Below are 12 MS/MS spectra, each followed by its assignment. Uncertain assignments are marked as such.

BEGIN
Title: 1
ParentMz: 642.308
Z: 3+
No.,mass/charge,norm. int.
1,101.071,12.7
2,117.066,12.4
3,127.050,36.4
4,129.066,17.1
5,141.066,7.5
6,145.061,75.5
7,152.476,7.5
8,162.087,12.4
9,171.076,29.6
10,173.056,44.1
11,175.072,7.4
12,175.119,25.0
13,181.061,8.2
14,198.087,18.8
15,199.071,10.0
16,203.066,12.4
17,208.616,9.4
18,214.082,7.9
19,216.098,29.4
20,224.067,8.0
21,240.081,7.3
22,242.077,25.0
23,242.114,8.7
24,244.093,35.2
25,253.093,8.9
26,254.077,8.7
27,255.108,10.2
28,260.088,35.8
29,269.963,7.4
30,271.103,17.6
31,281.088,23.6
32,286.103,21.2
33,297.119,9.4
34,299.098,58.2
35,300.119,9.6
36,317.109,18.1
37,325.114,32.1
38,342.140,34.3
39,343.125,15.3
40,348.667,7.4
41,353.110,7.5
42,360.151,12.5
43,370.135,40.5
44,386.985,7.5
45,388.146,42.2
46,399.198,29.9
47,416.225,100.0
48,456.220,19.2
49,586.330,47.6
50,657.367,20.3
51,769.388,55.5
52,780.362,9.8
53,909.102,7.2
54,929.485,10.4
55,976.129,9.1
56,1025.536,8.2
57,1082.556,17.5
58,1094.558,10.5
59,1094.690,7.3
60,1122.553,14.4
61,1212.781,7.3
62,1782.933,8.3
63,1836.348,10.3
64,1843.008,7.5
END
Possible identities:
1. GDSGAP(ox)GERGPP(ox)GTAGIP(ox)GAR	more likely than not
Interpreted peaks: internal-GA-CO = 101.071, internal-GA = 129.066, a2 = 145.061, internal-P(ox)G = 171.076, b2 = 173.056, internal-DS-CO = 175.072, y1 = 175.119, internal-SGA-H2O = 198.087, internal-DS = 203.066, y4++ = 208.616, internal-SGA = 216.098, b3-H2O = 242.077, internal-GAP(ox) = 242.114, b3 = 260.088, b4-H2O = 299.098, internal-P(ox)GE = 300.119, b4 = 317.109, a5 = 360.151, b5-H2O = 370.135, b5 = 388.146, y4-NH3 = 399.198, y4 = 416.225, internal-P(ox)GER = 456.220, y6 = 586.330, y7 = 657.367, y16++ = 769.388, y11 = 1025.536, y12 = 1082.556

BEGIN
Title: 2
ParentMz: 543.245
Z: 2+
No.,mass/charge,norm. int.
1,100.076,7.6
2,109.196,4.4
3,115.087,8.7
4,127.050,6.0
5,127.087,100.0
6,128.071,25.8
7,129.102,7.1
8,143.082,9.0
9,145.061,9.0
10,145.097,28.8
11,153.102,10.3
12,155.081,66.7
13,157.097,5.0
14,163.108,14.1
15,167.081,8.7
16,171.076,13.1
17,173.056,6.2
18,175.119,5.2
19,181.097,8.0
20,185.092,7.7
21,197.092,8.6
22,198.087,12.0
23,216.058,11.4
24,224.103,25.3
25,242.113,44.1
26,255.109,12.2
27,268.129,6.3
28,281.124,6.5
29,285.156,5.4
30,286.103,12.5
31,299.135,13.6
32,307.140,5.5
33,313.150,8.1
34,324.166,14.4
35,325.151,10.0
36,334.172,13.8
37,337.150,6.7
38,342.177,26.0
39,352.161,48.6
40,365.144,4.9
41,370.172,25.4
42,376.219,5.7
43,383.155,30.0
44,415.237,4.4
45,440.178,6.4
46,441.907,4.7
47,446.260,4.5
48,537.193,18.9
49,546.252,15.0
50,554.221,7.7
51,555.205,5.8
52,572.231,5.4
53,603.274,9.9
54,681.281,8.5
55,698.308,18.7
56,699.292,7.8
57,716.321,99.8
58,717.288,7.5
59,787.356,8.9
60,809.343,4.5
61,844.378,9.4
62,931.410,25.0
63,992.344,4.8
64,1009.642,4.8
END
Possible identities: unassigned

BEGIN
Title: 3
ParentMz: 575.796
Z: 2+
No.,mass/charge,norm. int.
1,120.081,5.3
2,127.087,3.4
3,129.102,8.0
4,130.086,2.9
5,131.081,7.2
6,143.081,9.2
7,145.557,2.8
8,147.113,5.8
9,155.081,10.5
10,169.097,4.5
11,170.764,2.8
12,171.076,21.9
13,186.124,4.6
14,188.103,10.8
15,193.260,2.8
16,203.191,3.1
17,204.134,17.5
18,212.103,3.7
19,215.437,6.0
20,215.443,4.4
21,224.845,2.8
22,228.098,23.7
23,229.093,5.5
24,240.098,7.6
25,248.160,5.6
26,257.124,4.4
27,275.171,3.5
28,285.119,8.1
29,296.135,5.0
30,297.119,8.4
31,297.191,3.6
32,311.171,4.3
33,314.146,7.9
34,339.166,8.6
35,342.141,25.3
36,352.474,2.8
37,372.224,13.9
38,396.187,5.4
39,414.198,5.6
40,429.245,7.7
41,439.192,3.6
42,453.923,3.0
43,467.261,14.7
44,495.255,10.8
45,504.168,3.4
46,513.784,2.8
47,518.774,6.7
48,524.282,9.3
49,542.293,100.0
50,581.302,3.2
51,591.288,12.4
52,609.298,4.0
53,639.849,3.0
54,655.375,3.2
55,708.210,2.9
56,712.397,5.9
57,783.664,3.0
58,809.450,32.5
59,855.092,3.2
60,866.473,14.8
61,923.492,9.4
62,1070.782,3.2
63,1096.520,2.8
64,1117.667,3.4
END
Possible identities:
1. GGP(ox)GGPGLP(ox)GPAGK	highly likely
Elemental formula: C49H79N15O17; Intensity explained: 73%; Bond coverage: 12 of 13; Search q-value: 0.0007; Source protein: Collagen alpha-1(III) chain (Col3a1, P08121)
Interpreted peaks: internal-GP-CO = 127.087, y1-H2O = 129.102, y1-NH3 = 130.086, internal-GP(ox)-CO = 143.081, y1 = 147.113, internal-GP = 155.081, internal-PA = 169.097, internal-GP(ox) = 171.076, y2-H2O = 186.124, y2 = 204.134, internal-GGP = 212.103, b3 = 228.098, a4 = 257.124, y3 = 275.171, b4 = 285.119, a5 = 314.146, internal-P(ox)GPA = 339.166, b5 = 342.141, y4 = 372.224, internal-P(ox)GPAG = 396.187, y5 = 429.245, b6 = 439.192, internal-P(ox)GGPGL = 495.255, y12++ = 518.774, y6 = 542.293, a8 = 581.302, b8-H2O = 591.288, b8 = 609.298, y7 = 655.375, y8 = 712.397, y9 = 809.450, y10 = 866.473, y11 = 923.492

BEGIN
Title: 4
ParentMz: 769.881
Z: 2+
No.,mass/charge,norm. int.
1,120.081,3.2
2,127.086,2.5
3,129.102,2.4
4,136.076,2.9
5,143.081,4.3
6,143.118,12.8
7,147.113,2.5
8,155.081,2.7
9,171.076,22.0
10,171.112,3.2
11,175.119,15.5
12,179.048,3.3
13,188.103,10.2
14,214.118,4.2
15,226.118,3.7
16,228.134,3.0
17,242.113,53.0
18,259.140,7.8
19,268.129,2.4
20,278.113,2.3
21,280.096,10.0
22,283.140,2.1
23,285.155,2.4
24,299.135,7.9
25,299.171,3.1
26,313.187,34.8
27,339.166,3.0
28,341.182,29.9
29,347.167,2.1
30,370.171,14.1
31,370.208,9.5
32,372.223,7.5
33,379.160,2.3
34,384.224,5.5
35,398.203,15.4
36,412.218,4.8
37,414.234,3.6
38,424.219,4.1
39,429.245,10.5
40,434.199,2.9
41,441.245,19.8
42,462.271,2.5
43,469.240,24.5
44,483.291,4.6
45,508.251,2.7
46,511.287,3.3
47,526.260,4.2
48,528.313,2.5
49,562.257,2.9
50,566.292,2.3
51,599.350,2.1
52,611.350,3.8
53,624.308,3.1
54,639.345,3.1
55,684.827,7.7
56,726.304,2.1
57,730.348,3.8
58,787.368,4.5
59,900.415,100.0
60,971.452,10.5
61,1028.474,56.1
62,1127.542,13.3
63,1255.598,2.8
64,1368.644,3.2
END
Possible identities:
1. GIP(ox)GAVGAP(ox)GPAGASGDR	highly likely
Elemental formula: C63H103N21O24; Intensity explained: 77%; Bond coverage: 13 of 17; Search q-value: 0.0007; Source protein: Collagen alpha-2(I) chain (Col1a2, Q01149)
Interpreted peaks: internal-GP-CO = 127.086, internal-P(ox)G-CO = 143.081, a2 = 143.118, internal-GP = 155.081, internal-P(ox)G = 171.076, b2 = 171.112, y1 = 175.119, internal-GPA = 226.118, internal-GAV = 228.134, internal-P(ox)GA = 242.113, internal-P(ox)GP = 268.129, internal-GPAG = 283.140, internal-GAVG = 285.155, internal-GAP(ox)G = 299.135, internal-AVGA = 299.171, a4 = 313.187, internal-AP(ox)GP = 339.166, b4 = 341.182, y3 = 347.167, a5 = 384.224, internal-P(ox)GAVG = 398.203, b5 = 412.218, y4 = 434.199, internal-P(ox)GAVGA = 469.240, a6 = 483.291, b6 = 511.287, y6 = 562.257, a8 = 611.350, b8 = 639.345, y16++ = 684.827, y8 = 730.348, y9 = 787.368, y10 = 900.415, y11 = 971.452, y12 = 1028.474, y13 = 1127.542, y15 = 1255.598, y16 = 1368.644

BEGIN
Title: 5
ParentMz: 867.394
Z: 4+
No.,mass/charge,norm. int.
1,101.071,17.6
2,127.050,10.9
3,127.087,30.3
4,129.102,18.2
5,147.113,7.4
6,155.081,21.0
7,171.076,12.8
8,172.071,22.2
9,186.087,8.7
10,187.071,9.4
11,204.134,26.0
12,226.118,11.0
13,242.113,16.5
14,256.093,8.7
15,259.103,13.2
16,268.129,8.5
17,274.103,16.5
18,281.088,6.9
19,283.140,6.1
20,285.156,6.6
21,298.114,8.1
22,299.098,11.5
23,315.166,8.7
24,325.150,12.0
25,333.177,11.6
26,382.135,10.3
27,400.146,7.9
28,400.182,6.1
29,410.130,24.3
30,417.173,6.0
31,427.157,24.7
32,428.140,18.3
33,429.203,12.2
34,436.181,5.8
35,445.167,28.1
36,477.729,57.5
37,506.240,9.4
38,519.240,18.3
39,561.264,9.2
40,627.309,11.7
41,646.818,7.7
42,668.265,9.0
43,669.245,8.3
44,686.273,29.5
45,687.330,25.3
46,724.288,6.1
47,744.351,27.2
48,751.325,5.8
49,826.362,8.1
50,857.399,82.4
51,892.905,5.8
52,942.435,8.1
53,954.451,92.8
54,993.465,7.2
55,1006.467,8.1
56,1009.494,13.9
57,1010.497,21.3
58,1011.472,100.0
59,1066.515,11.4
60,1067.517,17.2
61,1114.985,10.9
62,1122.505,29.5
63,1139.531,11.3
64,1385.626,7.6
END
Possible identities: unassigned

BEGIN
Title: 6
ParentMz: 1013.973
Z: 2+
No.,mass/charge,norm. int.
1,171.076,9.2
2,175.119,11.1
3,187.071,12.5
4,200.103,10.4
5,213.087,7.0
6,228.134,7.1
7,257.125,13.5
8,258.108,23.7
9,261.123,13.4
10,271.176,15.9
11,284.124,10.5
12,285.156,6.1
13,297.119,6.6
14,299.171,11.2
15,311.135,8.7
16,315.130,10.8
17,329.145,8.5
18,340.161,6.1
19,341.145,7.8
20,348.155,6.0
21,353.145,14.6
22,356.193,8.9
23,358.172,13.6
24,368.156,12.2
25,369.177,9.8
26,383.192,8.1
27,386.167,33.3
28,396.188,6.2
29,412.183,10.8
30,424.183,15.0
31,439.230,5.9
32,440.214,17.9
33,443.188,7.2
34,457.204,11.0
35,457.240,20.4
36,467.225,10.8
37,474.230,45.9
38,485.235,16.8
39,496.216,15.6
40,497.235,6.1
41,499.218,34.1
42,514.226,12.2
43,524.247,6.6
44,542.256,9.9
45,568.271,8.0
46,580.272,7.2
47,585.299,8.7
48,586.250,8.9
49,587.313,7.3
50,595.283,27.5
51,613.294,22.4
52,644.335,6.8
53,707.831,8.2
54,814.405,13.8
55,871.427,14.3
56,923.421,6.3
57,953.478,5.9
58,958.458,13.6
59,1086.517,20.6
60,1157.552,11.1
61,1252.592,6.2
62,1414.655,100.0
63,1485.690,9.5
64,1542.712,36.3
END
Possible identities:
1. GEAGAVGAP(ox)GSAGASGP(ox)GGLP(ox)GER	more likely than not
Interpreted peaks: internal-P(ox)G = 171.076, y1 = 175.119, b2 = 187.071, internal-AGA = 200.103, internal-GAV = 228.134, b3 = 258.108, internal-GAVG = 285.156, b4-H2O = 297.119, internal-AGAV = 299.171, b4 = 315.130, internal-EAGA = 329.145, a5 = 358.172, b5-H2O = 368.156, b5 = 386.167, y4-NH3 = 457.204, a6 = 457.240, b6-H2O = 467.225, y4 = 474.230, b6 = 485.235, b7-H2O = 524.247, b7 = 542.256, a8 = 585.299, y5 = 587.313, b8-H2O = 595.283, b8 = 613.294, y6 = 644.335, y16++ = 707.831, y8 = 814.405, y9 = 871.427, b12-H2O = 923.421, y10 = 958.458, y12 = 1086.517, y13 = 1157.552, y16 = 1414.655, y17 = 1485.690, y18 = 1542.712

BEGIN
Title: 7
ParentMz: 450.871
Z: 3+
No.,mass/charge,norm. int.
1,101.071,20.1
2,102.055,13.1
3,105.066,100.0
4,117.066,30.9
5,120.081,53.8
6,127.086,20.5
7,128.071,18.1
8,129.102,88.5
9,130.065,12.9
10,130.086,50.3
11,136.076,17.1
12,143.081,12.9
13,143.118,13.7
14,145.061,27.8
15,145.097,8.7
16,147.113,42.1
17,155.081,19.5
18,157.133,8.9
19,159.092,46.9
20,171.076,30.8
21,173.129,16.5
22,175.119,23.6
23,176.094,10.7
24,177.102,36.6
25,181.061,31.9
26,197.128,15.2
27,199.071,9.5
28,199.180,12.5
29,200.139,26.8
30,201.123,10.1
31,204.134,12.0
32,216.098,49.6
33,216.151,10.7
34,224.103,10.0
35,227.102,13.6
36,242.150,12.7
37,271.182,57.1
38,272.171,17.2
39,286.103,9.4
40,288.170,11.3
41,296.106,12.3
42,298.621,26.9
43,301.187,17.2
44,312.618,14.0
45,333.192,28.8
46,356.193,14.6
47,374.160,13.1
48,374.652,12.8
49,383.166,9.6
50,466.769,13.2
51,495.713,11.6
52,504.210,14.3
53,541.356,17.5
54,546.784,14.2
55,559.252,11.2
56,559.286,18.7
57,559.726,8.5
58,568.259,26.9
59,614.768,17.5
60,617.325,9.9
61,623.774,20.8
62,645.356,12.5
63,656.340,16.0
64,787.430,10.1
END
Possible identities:
1. SQLQEAPPEWK, carrying a calcium ion in place of two protons (+37.947 Da) at an undetermined site	highly likely
Source protein: Fibrinogen alpha chain (Fga, E9PV24)
Interpreted peaks: imm(Q) = 101.071, imm(E) = 102.055, y1-H2O = 129.102, y1-NH3 = 130.086, y1 = 147.113, imm(W) = 159.092, b2-NH3 = 199.071, b2 = 216.098, a3 = 301.187, y2 = 333.192, y9-H2O++ = 559.252, y4 = 559.286, y9++ = 568.259, y10-NH3++ = 623.774, y5 = 656.340

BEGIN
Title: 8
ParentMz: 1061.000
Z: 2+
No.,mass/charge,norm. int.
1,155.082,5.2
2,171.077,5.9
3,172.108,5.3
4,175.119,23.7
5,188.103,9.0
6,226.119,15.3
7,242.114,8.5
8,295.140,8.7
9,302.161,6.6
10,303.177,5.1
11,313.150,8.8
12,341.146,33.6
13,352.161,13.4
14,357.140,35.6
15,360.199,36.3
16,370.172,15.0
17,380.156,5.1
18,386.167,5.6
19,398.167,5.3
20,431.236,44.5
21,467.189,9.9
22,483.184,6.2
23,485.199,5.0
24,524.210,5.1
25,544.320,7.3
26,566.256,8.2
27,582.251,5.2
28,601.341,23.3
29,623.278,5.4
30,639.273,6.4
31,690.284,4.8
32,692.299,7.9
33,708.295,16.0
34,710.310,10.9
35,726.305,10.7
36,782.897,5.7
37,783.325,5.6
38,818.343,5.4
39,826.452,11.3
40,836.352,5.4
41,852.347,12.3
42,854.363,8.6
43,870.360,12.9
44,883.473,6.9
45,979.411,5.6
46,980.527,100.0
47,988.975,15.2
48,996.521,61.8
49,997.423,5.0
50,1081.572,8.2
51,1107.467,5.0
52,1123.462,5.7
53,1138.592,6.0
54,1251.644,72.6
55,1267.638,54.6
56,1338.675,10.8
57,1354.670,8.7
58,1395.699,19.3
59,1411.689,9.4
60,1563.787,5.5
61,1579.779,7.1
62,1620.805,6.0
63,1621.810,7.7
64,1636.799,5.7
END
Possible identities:
1. GSPGADGP(ox)AGSP(ox)GTPGPQGIAGQR	more likely than not
Interpreted peaks: internal-PG = 155.082, internal-GP(ox) = 171.077, y1 = 175.119, internal-PQ = 226.119, b3 = 242.114, y2 = 303.177, internal-SPGA = 313.150, internal-PGAD = 341.146, b5-H2O = 352.161, internal-ADGP(ox) = 357.140, y3 = 360.199, b5 = 370.172, internal-PGADG = 398.167, y4 = 431.236, b6-H2O = 467.189, b6 = 485.199, b7-H2O = 524.210, y5 = 544.320, y6 = 601.341, b9-H2O = 708.295, b9 = 726.305, b10 = 783.325, y8 = 826.452, b11-H2O = 852.347, b11 = 870.360, y9 = 883.473, y10 = 980.527, y22++ = 988.975, y11 = 1081.572, b14-H2O = 1123.462, y12 = 1138.592, y13 = 1251.644, y14 = 1338.675, y15 = 1395.699, y17 = 1579.779, y18 = 1636.799

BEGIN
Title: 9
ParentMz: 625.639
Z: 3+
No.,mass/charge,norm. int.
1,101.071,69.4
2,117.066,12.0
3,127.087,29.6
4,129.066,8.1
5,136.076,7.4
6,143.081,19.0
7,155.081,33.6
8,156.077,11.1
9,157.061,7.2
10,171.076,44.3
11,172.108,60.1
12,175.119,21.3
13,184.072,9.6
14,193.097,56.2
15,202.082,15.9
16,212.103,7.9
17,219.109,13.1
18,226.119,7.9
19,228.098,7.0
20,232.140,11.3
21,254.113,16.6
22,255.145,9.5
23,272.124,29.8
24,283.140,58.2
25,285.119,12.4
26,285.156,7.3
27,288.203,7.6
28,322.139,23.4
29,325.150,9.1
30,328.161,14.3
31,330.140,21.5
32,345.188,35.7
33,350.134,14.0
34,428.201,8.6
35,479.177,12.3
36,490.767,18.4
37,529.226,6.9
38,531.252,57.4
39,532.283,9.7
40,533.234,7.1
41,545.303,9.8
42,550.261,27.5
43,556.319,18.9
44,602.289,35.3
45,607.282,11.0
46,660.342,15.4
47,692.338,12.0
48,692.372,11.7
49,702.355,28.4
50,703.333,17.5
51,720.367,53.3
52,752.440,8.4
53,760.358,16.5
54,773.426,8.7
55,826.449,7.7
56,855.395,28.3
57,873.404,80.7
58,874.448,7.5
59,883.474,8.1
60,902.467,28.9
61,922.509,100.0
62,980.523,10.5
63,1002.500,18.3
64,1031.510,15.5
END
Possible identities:
1. GPP(ox)GPQGLPGQP(ox)GTAGEP(ox)GR	more likely than not
Interpreted peaks: imm(Q) = 101.071, a2 = 127.087, b2 = 155.081, y1 = 175.119, y2 = 232.140, internal-P(ox)GT-H2O = 254.113, internal-P(ox)GT = 272.124, internal-GPQ = 283.140, b4 = 325.150, y3-NH3 = 328.161, y3 = 345.188, y9-H2O++ = 428.201, internal-P(ox)GTAGE = 529.226, y5 = 531.252, b6-NH3 = 533.234, b6 = 550.261, y6 = 602.289, b7 = 607.282, a8 = 692.372, b8-H2O = 702.355, y7 = 703.333, b8 = 720.367, y8 = 760.358, y9-H2O = 855.395, y9 = 873.404, b10 = 874.448, b11 = 1002.500

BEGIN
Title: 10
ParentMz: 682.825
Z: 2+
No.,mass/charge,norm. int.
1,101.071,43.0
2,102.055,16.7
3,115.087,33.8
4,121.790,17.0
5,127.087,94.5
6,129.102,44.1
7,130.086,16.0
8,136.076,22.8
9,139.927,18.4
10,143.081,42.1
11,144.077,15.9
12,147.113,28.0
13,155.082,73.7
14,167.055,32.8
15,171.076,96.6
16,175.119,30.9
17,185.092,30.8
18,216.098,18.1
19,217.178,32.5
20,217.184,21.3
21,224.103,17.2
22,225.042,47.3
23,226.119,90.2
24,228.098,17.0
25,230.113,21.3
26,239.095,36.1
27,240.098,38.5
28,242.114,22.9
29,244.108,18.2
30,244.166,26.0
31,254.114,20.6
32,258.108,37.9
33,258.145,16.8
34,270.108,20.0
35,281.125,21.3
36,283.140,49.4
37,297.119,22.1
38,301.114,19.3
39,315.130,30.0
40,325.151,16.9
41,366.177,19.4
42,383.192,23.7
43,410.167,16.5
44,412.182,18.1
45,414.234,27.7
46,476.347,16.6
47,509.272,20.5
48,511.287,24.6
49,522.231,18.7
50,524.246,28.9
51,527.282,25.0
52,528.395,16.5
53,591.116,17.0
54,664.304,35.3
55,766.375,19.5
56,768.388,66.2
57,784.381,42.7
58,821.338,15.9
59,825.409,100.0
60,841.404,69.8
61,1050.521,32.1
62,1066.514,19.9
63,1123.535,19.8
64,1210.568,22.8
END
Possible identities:
1. GPSGPQGP(ox)SGP(ox)P(ox)GPK	less likely
2. GPSGP(ox)QGPSGP(ox)P(ox)GPK	less likely
3. GPSGP(ox)QGP(ox)SGPP(ox)GPK	less likely
The doubt is over which residue is modified.
Interpreted peaks for the first candidate: imm(Q) = 101.071, a2 = 127.087, y1-H2O = 129.102, y1-NH3 = 130.086, y1 = 147.113, b2 = 155.082, b3-H2O = 224.103, internal-GP(ox)S-H2O = 240.098, b3 = 242.114, y2 = 244.166, internal-GP(ox)S = 258.108, b4-H2O = 281.125, internal-GPQ = 283.140, internal-GP(ox)SG = 315.130, y4 = 414.234, b6 = 524.246, y5 = 527.282, y8-H2O = 766.375, y8 = 784.381, b10-NH3 = 821.338, y9 = 841.404, y11 = 1066.514, y12 = 1123.535, y13 = 1210.568

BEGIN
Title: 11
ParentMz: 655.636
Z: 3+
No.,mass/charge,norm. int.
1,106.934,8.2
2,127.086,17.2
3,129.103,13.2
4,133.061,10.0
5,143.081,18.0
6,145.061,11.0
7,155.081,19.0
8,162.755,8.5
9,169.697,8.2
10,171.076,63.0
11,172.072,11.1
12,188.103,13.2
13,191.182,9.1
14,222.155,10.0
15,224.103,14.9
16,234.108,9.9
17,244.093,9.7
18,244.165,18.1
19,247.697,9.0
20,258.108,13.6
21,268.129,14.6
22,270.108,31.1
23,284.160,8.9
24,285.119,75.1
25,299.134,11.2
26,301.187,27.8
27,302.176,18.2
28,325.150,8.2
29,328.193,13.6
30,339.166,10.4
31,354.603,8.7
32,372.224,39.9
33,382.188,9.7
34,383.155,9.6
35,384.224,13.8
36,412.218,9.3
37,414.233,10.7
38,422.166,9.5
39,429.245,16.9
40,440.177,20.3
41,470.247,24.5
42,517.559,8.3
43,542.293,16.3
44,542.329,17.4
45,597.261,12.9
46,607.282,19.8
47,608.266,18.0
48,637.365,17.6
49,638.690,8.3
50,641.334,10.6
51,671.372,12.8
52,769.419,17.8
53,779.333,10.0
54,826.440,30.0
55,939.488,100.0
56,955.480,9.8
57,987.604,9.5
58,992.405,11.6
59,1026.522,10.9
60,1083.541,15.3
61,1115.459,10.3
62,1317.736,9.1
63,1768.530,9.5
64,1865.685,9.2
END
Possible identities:
1. DGPP(ox)GP(ox)AGNSGSP(ox)GNP(ox)GIAGPK	more likely than not
Interpreted peaks: y1-H2O = 129.103, a2 = 145.061, y2 = 244.165, internal-GSP(ox) = 258.108, internal-GPP(ox) = 268.129, b3 = 270.108, y3-NH3 = 284.160, internal-P(ox)GN = 285.119, internal-GP(ox)AG = 299.134, y3 = 301.187, internal-GPP(ox)G = 325.150, y7++ = 328.193, y4 = 372.224, b4 = 383.155, internal-P(ox)GIAG = 412.218, b5-H2O = 422.166, b5 = 440.177, y10++ = 470.247, y6 = 542.329, y8 = 769.419, y9 = 826.440, y10 = 939.488, y11 = 1026.522, y12 = 1083.541

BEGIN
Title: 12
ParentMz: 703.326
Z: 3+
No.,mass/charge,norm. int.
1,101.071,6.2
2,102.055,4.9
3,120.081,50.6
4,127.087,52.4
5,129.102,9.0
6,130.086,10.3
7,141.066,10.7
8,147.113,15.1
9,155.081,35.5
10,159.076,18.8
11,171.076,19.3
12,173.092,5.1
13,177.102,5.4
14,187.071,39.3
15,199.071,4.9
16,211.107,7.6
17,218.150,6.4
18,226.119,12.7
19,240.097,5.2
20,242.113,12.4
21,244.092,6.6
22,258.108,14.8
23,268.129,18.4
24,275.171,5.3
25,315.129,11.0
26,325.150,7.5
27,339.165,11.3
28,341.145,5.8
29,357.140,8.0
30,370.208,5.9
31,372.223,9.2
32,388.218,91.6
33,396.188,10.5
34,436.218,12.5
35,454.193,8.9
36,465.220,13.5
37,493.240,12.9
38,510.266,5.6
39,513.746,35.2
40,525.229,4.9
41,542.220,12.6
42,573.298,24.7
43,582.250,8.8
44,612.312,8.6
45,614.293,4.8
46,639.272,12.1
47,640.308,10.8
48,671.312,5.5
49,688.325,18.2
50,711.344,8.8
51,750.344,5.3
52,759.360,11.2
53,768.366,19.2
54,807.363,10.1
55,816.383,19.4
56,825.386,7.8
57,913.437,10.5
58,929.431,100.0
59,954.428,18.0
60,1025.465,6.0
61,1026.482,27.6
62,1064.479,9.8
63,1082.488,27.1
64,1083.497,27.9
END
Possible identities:
1. GEAGPP(ox)GPAGFAGPP(ox)GADGQP(ox)GAK	more likely than not
Interpreted peaks: imm(Q) = 101.071, imm(E) = 102.055, imm(F) = 120.081, internal-GP-CO = 127.087, y1-H2O = 129.102, y1-NH3 = 130.086, y1 = 147.113, internal-GP = 155.081, a2 = 159.076, internal-P(ox)G = 171.076, b2 = 187.071, internal-PP(ox) = 211.107, y2 = 218.150, internal-AGP = 226.119, b3-H2O = 240.097, internal-QP(ox) = 242.113, internal-GAD = 244.092, b3 = 258.108, internal-GPP(ox) = 268.129, y3 = 275.171, b4 = 315.129, internal-GPP(ox)G = 325.150, internal-AGPP(ox) = 339.165, internal-P(ox)GAD = 357.140, y4-H2O = 370.208, y4 = 388.218, internal-P(ox)GPAG = 396.188, internal-PP(ox)GPA = 436.218, internal-PP(ox)GAD = 454.193, y10++ = 465.220, internal-PP(ox)GPAG = 493.240, y11++ = 513.746, b6 = 525.229, internal-P(ox)GADGQ = 542.220, y6 = 573.298, b7 = 582.250, y7 = 688.325, b9 = 750.344, y8 = 759.360, b10 = 807.363, y9 = 816.383, y10 = 929.431, b11 = 954.428, b12 = 1025.465, y11 = 1026.482, b13-H2O = 1064.479, b13 = 1082.488, y12 = 1083.497

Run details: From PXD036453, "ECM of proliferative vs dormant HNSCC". The study's record names Homo sapiens and Mus musculus. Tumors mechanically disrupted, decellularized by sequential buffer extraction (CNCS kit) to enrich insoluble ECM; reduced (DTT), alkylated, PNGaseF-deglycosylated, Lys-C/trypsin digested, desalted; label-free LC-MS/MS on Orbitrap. The digesting enzyme was trypsin. For these measurements the instrument was LTQ Orbitrap Velos.